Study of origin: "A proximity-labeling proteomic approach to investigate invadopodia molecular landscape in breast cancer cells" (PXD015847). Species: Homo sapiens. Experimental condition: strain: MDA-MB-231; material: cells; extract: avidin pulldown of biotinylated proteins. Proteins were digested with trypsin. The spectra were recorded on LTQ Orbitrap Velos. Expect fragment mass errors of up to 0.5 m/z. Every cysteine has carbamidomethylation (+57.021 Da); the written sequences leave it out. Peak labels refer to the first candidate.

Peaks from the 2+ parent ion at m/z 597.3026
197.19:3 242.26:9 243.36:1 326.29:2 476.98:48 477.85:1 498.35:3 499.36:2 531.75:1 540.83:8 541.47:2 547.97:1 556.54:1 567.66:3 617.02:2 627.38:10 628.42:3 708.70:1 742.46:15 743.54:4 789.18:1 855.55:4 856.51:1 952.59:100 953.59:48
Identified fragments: 242.26 -> b2, 476.98 -> y7++, 498.35 -> y3, 540.83 -> y8++, 567.66 -> b5, 627.38 -> y4, 628.42 -> y4 iso1, 742.46 -> y5, 743.54 -> y5 iso1, 855.55 -> y6, 856.51 -> y6 iso1, 952.59 -> y7, 953.59 -> y7 iso1
Rank 1: LKPIDEYCR - 0.99
Modifications: only the fixed ones
Error: -0.3 ppm
Intensity explained: 93%
From protein: SH3 and PX domain-containing protein 2A (SH3PXD2A, Q5TCZ1)
Species: Homo sapiens